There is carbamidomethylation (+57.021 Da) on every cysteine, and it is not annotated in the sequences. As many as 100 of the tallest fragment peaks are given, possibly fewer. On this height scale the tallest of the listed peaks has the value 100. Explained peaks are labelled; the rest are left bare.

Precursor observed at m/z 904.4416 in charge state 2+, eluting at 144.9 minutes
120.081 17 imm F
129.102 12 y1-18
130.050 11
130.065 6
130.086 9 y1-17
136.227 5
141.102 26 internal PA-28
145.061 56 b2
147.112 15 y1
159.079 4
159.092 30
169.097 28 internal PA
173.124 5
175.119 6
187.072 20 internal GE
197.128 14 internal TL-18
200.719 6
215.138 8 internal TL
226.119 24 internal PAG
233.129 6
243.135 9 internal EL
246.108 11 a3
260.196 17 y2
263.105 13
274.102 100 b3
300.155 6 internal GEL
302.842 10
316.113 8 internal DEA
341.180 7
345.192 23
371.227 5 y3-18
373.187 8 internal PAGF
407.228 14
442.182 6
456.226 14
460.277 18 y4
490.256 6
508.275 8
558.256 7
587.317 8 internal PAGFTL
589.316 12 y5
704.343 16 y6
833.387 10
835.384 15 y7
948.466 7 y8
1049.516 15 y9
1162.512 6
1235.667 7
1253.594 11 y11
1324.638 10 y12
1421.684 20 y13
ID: SGELPAGFTLMDEAELK [99%]
Modifications: none
Monoisotopic mass: 1806.8710 Da
Error: -1.3 ppm
Bonds covered: 13 of 16
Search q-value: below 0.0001
Taxon: Proteus mirabilis
Residues the ladder does not order: S1-G2, G7-F8, A14-E15

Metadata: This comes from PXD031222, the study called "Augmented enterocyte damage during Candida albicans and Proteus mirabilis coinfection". The study covers Candida albicans and Proteus mirabilis HI4320. Sample details: strain: HI4320; medium: KBM cell culture medium; treatment: none (unconditioned medium); time: 5 h. The sample was digested using trypsin. Instrument for these spectra: Q Exactive HF.